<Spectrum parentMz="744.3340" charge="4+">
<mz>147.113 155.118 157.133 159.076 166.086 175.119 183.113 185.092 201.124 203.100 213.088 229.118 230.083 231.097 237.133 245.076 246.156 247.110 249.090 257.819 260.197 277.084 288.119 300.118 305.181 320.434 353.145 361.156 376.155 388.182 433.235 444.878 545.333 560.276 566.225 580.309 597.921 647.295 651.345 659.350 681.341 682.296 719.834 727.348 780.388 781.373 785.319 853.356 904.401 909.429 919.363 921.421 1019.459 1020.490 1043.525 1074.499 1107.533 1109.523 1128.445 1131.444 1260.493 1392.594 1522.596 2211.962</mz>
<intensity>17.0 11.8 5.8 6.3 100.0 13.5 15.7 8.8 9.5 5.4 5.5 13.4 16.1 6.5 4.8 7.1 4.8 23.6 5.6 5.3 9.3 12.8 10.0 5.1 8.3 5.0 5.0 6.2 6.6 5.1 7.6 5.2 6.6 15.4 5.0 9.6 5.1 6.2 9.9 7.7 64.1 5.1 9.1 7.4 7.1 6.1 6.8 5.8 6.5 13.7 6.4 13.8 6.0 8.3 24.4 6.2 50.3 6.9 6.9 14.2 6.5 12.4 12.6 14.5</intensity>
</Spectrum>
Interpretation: VM[+15.9949]ETSAQSSGDHQEQHVSVQEM[+15.9949]QELK
Conf.: 0.90
Monoisotopic mass: 2973.3080 Da
Precursor mass error: -0.4 ppm
Share of listed intensity explained: 29%
Bond coverage: 9 of 25
Species: Homo sapiens
Residues whose order the peaks leave open: V1-M2, T4-Q7, G10-V17, Q20-E24
Fragment ions:
147.113: y(1)
183.113: b(2)-CH4SO
247.110: b(2)
260.197: y(2)
376.155: b(3)
388.182: y(6)-H2O^2
647.295: y(5)-NH3
727.348: y(12)-H2O^2
904.401: y(7)-NH3
919.363: b(9)-H2O
921.421: y(7)
1019.459: y(17)^2
1020.490: y(8)
1043.525: y(9)-CH4SO
1107.533: y(9)
2211.962: y(19)

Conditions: The biological material was derived from Homo sapiens. Sample conditions: material: cells; extract: streptavidin pull-down of biotinylated proteins. Enzymatic digestion was performed using trypsin. Spectra were acquired on Q Exactive HF. Multiply charged fragments may be listed at their singly charged m/z, since the data were charge-deconvoluted.